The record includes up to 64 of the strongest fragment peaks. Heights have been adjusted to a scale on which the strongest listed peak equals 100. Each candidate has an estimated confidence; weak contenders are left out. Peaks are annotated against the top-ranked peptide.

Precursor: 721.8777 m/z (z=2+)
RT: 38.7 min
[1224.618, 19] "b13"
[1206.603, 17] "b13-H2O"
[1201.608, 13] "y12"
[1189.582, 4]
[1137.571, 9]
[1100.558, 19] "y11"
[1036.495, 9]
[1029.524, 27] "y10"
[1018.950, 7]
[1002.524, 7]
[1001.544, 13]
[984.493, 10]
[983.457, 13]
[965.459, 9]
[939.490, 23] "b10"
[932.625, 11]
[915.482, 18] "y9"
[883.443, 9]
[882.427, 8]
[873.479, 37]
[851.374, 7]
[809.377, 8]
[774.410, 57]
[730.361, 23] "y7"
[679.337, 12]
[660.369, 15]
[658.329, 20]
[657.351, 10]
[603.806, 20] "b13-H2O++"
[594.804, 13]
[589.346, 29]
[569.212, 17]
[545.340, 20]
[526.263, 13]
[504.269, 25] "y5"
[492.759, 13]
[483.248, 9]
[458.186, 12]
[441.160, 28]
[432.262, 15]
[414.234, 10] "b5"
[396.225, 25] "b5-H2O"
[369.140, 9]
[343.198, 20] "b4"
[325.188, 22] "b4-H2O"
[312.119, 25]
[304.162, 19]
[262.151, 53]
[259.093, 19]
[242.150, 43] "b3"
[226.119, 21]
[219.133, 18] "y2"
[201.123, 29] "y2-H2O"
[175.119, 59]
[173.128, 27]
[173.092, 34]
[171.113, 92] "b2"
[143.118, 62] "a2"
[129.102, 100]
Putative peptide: GLATANGKPEPTSIS (0.99)
Modifications: none
Calculated mass: 1441.7413 Da
Error: -0.3 ppm
Backbone bonds with an ion: 8 of 14
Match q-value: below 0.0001

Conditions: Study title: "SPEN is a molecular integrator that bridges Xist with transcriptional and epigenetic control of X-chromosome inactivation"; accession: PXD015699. Species of origin: Mus musculus. Experimental condition: material: nuclear extract; extract: GFP-trap immunoprecipitate. The enzyme used for digestion was trypsin. How were the spectra acquired? On Q Exactive HF-X, using HCD.